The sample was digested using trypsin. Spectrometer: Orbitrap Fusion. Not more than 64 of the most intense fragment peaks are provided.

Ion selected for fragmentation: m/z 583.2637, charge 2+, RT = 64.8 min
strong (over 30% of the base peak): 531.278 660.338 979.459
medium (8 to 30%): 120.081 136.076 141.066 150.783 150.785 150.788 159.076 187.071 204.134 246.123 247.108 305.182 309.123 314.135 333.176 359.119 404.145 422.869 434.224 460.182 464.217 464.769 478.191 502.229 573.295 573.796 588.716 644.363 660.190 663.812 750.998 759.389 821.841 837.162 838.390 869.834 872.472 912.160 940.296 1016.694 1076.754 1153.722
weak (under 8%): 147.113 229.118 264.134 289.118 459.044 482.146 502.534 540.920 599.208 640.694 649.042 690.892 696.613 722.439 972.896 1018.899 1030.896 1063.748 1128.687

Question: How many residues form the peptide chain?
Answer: 11 amino acid residues.

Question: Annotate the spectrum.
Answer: 147.113 y1 +K | 204.134 y2 +G | 333.176 y3 +E | 464.217 y4 +M | 660.338 y6 +PV | 979.459 y9 +DGF | 187.071 b2 +GE | 359.119 b4 +DG | 159.076 a2 | 120.081 imm. F

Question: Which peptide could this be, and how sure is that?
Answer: GEDGFPVMEGK [0.99]